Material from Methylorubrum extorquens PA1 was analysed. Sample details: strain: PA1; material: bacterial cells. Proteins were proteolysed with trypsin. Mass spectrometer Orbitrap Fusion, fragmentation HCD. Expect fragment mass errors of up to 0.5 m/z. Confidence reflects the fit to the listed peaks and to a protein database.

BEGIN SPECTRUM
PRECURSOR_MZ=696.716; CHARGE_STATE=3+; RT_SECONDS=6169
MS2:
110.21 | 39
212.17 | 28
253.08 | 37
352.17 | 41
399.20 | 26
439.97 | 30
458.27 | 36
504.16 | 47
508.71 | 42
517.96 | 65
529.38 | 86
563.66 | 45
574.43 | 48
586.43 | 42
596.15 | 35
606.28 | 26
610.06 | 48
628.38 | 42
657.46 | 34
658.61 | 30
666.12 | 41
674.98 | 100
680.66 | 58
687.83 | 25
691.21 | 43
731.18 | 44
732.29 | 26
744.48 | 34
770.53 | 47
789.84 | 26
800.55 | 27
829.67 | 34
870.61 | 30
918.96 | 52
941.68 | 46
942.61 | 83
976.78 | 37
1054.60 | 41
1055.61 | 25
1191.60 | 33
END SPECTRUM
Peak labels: 110.21 is H immonium | 253.08 is b(2) | 352.17 is b(3) | 399.20 is b(7)(2+) | 517.96 is b(9)(2+) | 529.38 is y(5) | 574.43 is b(10)(2+) | 596.15 is y(11)(2+) | 610.06 is b(11)(2+) | 628.38 is y(6) | 731.18 is b(13)(2+) | 870.61 is y(8) | 918.96 is y(17)(2+) | 1054.60 is y(10) | 1055.61 is y(10) isotope | 1191.60 is y(11)
Top hit: HDVIAFLTHLAEIVGPEAR
ID confidence: 99%
Modifications: none
Chemical formula: C95H150N26O27
Intensity explained: 41%
Backbone bonds with an ion: 9 of 18
Order not shown by the fragments: H1-D2, I4-L7, E12-I13, G15-R19